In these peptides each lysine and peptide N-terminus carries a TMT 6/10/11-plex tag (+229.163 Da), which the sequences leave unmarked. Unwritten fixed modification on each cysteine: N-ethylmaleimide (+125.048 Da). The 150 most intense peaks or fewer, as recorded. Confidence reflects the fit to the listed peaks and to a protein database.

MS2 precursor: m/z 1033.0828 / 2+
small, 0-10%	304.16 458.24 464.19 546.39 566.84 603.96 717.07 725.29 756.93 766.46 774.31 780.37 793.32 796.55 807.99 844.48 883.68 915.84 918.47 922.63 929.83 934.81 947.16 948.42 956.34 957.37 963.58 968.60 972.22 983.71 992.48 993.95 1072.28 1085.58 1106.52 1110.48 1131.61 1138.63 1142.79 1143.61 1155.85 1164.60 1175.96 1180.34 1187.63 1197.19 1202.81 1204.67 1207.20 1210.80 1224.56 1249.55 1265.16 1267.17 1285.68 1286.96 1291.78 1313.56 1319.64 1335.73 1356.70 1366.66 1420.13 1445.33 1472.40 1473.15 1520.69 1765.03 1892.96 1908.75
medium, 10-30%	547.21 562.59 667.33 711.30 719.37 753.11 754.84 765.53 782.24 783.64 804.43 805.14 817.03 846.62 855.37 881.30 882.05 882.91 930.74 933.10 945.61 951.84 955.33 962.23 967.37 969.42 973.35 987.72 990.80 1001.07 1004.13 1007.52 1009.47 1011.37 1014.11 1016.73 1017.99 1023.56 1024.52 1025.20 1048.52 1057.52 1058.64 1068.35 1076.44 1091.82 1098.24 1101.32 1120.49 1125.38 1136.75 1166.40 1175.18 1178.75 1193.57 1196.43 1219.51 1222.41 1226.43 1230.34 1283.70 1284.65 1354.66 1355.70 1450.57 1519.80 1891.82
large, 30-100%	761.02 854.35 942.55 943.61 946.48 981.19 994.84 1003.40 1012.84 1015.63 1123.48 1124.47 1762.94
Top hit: EVPRAPEDVILALEER - 0.99
Modifications: only the fixed ones
Mass error: +4.5 ppm
Bonds covered: 10 of 15
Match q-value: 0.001
From protein: RNA N(6)-adenosine-methyltransferase METTL16 (Mettl16, Q9CQG2)
Position in protein: 394-409
Species: Mus musculus
Observed mass: 2064.151 Da
Order not shown by the fragments: P3-R4, P6-E7, V9-I10, L11-A12, L13-E14
What each peak is:
y2	304.16
b2	458.24
y4	546.39
b4	711.30
b5-NH3	765.53
y14^2+	804.43
y15^2+	854.35
y8	942.55
b15^2+	946.48
y9	1057.52
b8-NH3	1106.52
b8	1123.48
b9-H2O	1204.67
y11	1283.70
b10	1335.73
y12	1354.66
b12	1519.80
b12 isotope	1520.69

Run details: Sample species: Mus musculus. The digest was prepared with trypsin. Fragmentation was carried out by CID, with LTQ Orbitrap Velos as the instrument. Fragment masses are of low resolution, good to about 0.5 m/z.